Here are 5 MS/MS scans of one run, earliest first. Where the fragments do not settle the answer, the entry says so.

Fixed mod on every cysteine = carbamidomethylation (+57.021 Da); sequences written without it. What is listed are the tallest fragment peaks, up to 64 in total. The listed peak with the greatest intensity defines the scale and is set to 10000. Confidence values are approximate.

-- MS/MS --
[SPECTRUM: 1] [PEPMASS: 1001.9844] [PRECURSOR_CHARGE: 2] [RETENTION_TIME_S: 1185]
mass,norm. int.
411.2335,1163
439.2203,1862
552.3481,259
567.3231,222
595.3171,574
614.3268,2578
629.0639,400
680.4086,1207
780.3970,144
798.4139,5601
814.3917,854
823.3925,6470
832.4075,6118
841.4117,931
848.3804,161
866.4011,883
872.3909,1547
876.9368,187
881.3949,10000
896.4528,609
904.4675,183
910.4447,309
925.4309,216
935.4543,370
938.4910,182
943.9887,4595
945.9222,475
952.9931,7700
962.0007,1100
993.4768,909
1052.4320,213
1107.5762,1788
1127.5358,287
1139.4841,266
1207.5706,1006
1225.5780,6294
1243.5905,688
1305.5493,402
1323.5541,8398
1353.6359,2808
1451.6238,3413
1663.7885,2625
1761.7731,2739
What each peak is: 552.3481 -> b_6 | 614.3268 -> y_6 | 680.4086 -> b_8 | 780.3970 -> y_8-H2O | 798.4139 -> y_8 | 832.4075 -> y_19-H3PO4²⁺ | 872.3909 -> y_19-H2O²⁺ | 881.3949 -> y_19²⁺ | 896.4528 -> y_20-H3PO4²⁺ | 952.9931 -> precursor-H3PO4²⁺ | 993.4768 -> precursor-NH3²⁺ | 1052.4320 -> y_10 | 1107.5762 -> b_13-H3PO4 | 1139.4841 -> y_11 | 1225.5780 -> y_13-H3PO4 | 1305.5493 -> y_13-H2O | 1323.5541 -> y_13 | 1353.6359 -> y_15-H3PO4 | 1451.6238 -> y_15 | 1663.7885 -> y_19-H3PO4 | 1761.7731 -> y_19
Candidate: LKPGGVGAPSSSS[Phospho]PSPSPSAR
Conf.: favoured, 80%
Not ruled out: LKPGGVGAPSSS[Phospho]SPSPSPSAR, outside chance, 5%; something unlisted, outside chance, 15%
Localization is not certain.

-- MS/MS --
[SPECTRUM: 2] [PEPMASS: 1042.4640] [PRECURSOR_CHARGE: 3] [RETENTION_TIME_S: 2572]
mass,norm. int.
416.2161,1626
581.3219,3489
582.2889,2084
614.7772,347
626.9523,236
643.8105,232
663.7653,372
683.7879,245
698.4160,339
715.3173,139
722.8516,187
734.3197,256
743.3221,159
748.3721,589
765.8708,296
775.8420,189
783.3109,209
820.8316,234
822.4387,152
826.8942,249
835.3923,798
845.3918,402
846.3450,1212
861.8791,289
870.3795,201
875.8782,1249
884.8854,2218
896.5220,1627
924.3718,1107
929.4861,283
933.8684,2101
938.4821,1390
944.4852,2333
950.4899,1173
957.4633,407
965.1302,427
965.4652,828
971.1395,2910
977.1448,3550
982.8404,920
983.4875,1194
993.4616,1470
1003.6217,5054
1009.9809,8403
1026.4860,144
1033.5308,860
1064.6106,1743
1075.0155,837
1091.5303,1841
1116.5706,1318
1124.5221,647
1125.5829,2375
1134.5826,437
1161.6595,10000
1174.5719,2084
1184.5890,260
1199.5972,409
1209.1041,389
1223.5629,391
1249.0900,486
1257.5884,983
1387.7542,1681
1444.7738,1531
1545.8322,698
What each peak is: 582.2889 -> b_6-H3PO4 | 614.7772 -> b_11-H3PO4²⁺ | 663.7653 -> b_11²⁺ | 698.4160 -> y_6 | 820.8316 -> b_15-H3PO4²⁺ | 846.3450 -> b_8-H3PO4 | 896.5220 -> y_8 | 929.4861 -> y_18-H3PO4²⁺ | 933.8684 -> b_17-H3PO4²⁺ | 1064.6106 -> y_10 | 1091.5303 -> y_20²⁺ | 1161.6595 -> y_11 | 1174.5719 -> y_22-H3PO4²⁺ | 1223.5629 -> y_22²⁺ | 1387.7542 -> y_13 | 1444.7738 -> y_14 | 1545.8322 -> y_15
Candidate: SATRPS[Phospho]PS[Phospho]PERS[Phospho]STGPEPPAPTPLLAER
Conf.: outside chance, 35%
Not ruled out: SATRPS[Phospho]PS[Phospho]PERSS[Phospho]TGPEPPAPTPLLAER, outside chance, 25%; S[Phospho]ATRPSPS[Phospho]PERS[Phospho]STGPEPPAPTPLLAER, outside chance, 5%; SATRPS[Phospho]PS[Phospho]PERSST[Phospho]GPEPPAPTPLLAER, outside chance, 5%; something unlisted, outside chance, 30%
Localization is not certain.

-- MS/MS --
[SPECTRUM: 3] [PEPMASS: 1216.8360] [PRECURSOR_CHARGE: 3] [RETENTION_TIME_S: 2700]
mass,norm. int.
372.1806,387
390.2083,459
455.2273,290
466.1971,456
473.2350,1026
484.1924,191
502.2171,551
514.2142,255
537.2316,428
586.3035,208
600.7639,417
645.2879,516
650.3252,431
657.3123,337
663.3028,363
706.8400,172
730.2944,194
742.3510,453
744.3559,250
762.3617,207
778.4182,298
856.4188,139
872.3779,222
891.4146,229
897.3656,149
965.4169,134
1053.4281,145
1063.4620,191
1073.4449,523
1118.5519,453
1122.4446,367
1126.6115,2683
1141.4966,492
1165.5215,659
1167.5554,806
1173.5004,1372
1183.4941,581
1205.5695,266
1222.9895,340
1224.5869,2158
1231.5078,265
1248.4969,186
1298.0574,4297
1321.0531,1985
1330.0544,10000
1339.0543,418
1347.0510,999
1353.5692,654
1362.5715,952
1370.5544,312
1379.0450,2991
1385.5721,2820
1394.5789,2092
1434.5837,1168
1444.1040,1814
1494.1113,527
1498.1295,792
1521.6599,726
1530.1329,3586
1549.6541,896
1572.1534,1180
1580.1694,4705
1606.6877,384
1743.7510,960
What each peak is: 390.2083 -> b_3 | 466.1971 -> y_4 | 473.2350 -> b_4-H2O | 514.2142 -> int. PTDAE | 537.2316 -> y_5 | 645.2879 -> b_6-H2O | 650.3252 -> y_6 | 663.3028 -> b_6 | 744.3559 -> b_7-H2O | 762.3617 -> b_7 | 778.4182 -> y_7 | 872.3779 -> y_15-H3PO4²⁺ | 891.4146 -> b_8 | 965.4169 -> y_16-H3PO4²⁺ | 1073.4449 -> y_18-H3PO4²⁺ | 1122.4446 -> y_18²⁺ | 1165.5215 -> y_10 | 1173.5004 -> y_20-H3PO4²⁺ | 1330.0544 -> y_23-H3PO4²⁺ | 1347.0510 -> y_23-CH4SO²⁺ | 1370.5544 -> y_23-NH3²⁺ | 1379.0450 -> y_23²⁺ | 1394.5789 -> y_24-H3PO4²⁺ | 1434.5837 -> y_24-H2O²⁺ | 1444.1040 -> y_25-H3PO4²⁺ | 1530.1329 -> y_27-H3PO4²⁺ | 1606.6877 -> y_14-H3PO4 | 1743.7510 -> y_15-H3PO4
Candidate: EFITGDVEPTDAESEWHS[Phospho]ENEEEEKLAGDM[Oxidation]K picked at isotope +1
Conf.: secure, 99%
Molecular formula: C150H224N37O65PS
Monoisotopic mass: 3646.4818 Da
Intensity explained: 50%

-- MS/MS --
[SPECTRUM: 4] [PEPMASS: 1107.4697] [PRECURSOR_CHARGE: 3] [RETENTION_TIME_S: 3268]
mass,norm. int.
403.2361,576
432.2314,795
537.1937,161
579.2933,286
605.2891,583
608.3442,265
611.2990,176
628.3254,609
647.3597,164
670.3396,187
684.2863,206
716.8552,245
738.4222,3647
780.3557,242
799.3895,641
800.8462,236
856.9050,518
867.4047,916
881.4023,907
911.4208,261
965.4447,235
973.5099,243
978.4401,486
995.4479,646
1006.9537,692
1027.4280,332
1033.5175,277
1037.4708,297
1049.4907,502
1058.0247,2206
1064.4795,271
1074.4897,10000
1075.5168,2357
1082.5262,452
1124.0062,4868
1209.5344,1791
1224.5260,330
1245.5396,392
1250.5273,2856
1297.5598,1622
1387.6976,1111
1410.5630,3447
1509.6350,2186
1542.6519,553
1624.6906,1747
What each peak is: 403.2361 -> y_3 | 605.2891 -> y_5 | 611.2990 -> b_5-NH3 | 628.3254 -> b_5 | 716.8552 -> b_12-H2O²⁺ | 799.3895 -> b_13²⁺ | 856.9050 -> b_14²⁺ | 881.4023 -> y_7 | 965.4447 -> b_8 | 1006.9537 -> y_17-H3PO4²⁺ | 1049.4907 -> b_18-H3PO4²⁺ | 1064.4795 -> y_18-H3PO4²⁺ | 1074.4897 -> precursor-H3PO4³⁺ | 1209.5344 -> b_10 | 1250.5273 -> y_11-H3PO4 | 1297.5598 -> y_22-H3PO4²⁺ | 1410.5630 -> y_12-H3PO4 | 1509.6350 -> y_13-H3PO4
Candidate: KEEQLSSYEDKLFDVCGS[Phospho]QDFESDLDR picked at isotope +1
Conf.: probable, 90%
Molecular formula: C137H208N35O57PS
Monoisotopic mass: 3318.3912 Da
Intensity explained: 54%

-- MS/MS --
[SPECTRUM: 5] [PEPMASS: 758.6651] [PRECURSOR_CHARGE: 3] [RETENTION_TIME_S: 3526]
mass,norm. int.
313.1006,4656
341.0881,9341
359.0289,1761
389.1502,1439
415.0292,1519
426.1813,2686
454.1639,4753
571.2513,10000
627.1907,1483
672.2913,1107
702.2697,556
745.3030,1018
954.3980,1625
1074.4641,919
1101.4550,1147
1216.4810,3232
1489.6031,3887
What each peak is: 389.1502 -> b_3 | 571.2513 -> y_4 | 672.2913 -> y_5 | 745.3030 -> b_14²⁺ | 1074.4641 -> b_10 | 1489.6031 -> b_14
Candidate: LCDFGSASHVADNDITPY[Phospho]LV
Conf.: probable, 85%
Not ruled out: LCDFGSASHVADNDIT[Phospho]PYLV, outside chance, 5%
Localization is not certain.
Molecular formula: C96H145N24O36PS
Monoisotopic mass: 2272.9712 Da
Intensity explained: 36%

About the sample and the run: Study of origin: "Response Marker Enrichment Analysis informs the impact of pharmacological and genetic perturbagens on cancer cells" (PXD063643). This sample is of Homo sapiens origin. Sample details: strain: P31/FUJ; material: acute myeloid leukaemia cell line cells; health: acute myeloid leukaemia; treatment: cytarabine; dose: 2 µM; time: 2 h; extract: phosphopeptide enrichment (TiO2). The enzyme used for digestion was trypsin. Acquired on Q Exactive.